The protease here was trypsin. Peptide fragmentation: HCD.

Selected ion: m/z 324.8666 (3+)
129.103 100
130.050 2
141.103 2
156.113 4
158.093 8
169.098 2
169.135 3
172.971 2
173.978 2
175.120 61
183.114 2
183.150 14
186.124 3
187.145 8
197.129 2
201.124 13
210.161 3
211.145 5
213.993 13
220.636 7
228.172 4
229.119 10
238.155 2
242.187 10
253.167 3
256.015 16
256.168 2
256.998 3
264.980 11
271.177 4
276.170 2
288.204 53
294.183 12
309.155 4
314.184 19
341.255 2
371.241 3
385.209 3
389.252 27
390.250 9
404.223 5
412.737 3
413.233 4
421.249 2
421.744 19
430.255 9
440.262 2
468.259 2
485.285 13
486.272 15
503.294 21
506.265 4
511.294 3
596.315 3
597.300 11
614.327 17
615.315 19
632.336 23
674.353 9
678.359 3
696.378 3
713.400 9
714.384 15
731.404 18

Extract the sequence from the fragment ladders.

The 3+ precursor at m/z 324.8666 corresponds to a neutral mass of 971.578 Da.

y series, C-terminal residue first, counted from water plus a proton (19.018):
y1 175.120: +156.102 = R
y2 288.204: +113.084 = L/I
y3 389.252: +101.048 = T
y4 503.294: +114.042 = N
y5 632.336: +129.042 = E
y6 731.404: +99.068 = V
The whole peptide (MH+) lies 241.18 above the last y ion, matching possibly K + L/I (order not shown)

b ladder (N-terminus first), start = proton (1.007):
b2 242.187: +241.180 = possibly K + L/I (order not shown)
b3 341.255: +99.068 = V

Together the steps give [gap 241.180]VENTLR, with each open stretch written as its mass. Each L may be isoleucine.

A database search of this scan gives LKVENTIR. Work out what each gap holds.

241.180 Da is LK, whose residues add up to 241.179.
The whole peptide comes to 971.576 Da, against 971.578 measured.

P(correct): 99%
Annotation: 158.093 -> y1-17 | 175.120 -> y1 | 186.124 -> y3-18(2+) | 201.124 -> internal VE-28 | 228.172 -> internal KV | 229.119 -> internal VE | 242.187 -> b2 | 271.177 -> y2-17 | 288.204 -> y2 | 341.255 -> b3 | 371.241 -> y3-18 | 389.252 -> y3 | 421.249 -> y7-18(2+) | 421.744 -> y7-17(2+) | 430.255 -> y7(2+) | 485.285 -> y4-18 | 486.272 -> y4-17 | 503.294 -> y4 | 614.327 -> y5-18 | 615.315 -> y5-17 | 632.336 -> y5 | 713.400 -> y6-18 | 714.384 -> y6-17 | 731.404 -> y6